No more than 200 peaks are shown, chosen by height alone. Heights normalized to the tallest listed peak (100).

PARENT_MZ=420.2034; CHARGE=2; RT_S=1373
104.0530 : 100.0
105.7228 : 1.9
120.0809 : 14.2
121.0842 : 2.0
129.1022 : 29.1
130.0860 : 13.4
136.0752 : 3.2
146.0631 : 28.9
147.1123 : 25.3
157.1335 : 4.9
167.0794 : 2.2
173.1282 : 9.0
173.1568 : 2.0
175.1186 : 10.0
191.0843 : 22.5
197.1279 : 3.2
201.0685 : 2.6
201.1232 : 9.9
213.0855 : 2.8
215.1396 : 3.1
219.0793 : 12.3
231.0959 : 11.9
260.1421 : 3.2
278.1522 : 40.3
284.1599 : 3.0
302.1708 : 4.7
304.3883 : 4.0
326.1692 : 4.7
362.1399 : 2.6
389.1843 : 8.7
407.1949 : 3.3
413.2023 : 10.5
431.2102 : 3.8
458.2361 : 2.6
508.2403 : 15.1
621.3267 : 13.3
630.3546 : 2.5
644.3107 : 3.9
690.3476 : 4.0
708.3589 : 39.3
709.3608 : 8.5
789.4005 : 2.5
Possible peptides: {"MSLTEMK": "confident, 99%"}
Modified residues: none
Chemical formula: C34H62N8O12S2
Error: -0.7 ppm
Intensity explained: 80%
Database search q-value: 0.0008
Measured neutral mass: 838.392 Da
Order taken from the database: none
Peak labels:
ion	m/z
immonium M	104.0530
y1-H2O	129.1022
y1-NH3	130.0860
y1	147.1123
int. SL-CO	173.1282
a2	191.0843
int. LT-H2O	197.1279
b2-H2O	201.0685
int. SL	201.1232
int. TE-H2O	213.0855
int. LT	215.1396
b2	219.0793
int. TE	231.0959
y2-H2O	260.1421
y2	278.1522
int. SLT-H2O	284.1599
int. SLT	302.1708
int. TEM	362.1399
y3-H2O	389.1843
y3	407.1949
int. SLTE	431.2102
y4	508.2403
y5	621.3267
y6-H2O	690.3476
y6	708.3589
y6 isotope	709.3608

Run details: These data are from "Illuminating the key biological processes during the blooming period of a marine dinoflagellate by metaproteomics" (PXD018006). Sample species: Prorocentrum donghaiense. Metaproteomic comparison of field-collected cells of the bloom-forming marine dinoflagellate Prorocentrum donghaiense at non-bloom, mid-bloom and late-bloom stages, asking how high biomass growth is sustained under low CO2 and inorganic nutrients. The deposited runs appear to be high-pH fractions of peptide samples. The sample: material: cells (field phytoplankton); setting: coastal sea, dinoflagellate bloom area; extract: tryptic peptides, high-pH reversed-phase fraction. enzyme=trypsin. These are HCD spectra acquired on Q Exactive HF.